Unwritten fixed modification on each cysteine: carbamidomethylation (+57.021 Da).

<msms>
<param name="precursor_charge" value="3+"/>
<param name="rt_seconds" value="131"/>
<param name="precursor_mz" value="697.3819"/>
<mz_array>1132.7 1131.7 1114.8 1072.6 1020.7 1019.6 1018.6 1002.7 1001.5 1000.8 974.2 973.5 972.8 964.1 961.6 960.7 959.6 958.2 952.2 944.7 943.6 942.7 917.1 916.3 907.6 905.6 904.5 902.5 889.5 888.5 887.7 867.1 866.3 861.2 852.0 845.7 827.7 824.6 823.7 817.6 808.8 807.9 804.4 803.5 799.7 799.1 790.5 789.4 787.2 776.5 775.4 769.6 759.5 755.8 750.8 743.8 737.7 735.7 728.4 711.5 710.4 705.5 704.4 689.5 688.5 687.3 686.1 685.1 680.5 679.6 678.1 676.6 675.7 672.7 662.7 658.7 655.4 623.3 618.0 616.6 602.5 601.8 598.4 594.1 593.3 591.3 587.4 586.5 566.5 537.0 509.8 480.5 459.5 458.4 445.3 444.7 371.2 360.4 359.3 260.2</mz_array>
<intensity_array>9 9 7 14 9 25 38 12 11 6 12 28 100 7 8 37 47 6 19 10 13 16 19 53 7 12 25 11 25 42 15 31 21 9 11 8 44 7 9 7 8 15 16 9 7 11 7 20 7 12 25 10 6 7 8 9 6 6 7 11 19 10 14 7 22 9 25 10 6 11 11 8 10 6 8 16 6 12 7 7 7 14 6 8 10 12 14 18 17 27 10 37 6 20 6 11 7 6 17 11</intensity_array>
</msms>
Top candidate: VAEAGYIAIALNDTTEVVIK
Probability: 0.99
PTMs: none | Molecular formula: C94H156N22O31 | Error: -3.3 ppm | Intensity explained: 48% | Bonds covered: 15 of 19 | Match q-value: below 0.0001 | Observed mass: 2089.124 Da | Residues whose order the peaks leave open: V1-A4, G5-Y6
Assigned peaks: 260.2 = y2, 359.3 = y3, 360.4 = y3 isotope, 371.2 = b4, 458.4 = y4, 459.5 = y4 isotope, 480.5 = b10++, 509.8 = y9++, 537.0 = b11++, 566.5 = y10++, 587.4 = y5, 591.3 = b6, 601.8 = y11++, 658.7 = y12++, 688.5 = y6, 689.5 = y6 isotope, 704.4 = b7, 775.4 = b8, 776.5 = b8 isotope, 789.4 = y7, 790.5 = y7 isotope, 888.5 = b9, 889.5 = b9 isotope, 904.5 = y8, 905.6 = y8 isotope, 916.3 = b18++, 959.6 = b10, 972.8 = b19++, 1001.5 = y9-NH3, 1018.6 = y9, 1019.6 = y9 isotope, 1072.6 = b11, 1131.7 = y10

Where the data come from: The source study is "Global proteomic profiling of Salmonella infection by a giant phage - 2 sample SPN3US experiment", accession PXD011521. Digestion of the proteins employed trypsin. The experiment used LTQ Orbitrap Velos as its mass spectrometer. Fragment masses are of low resolution, good to about 0.5 m/z.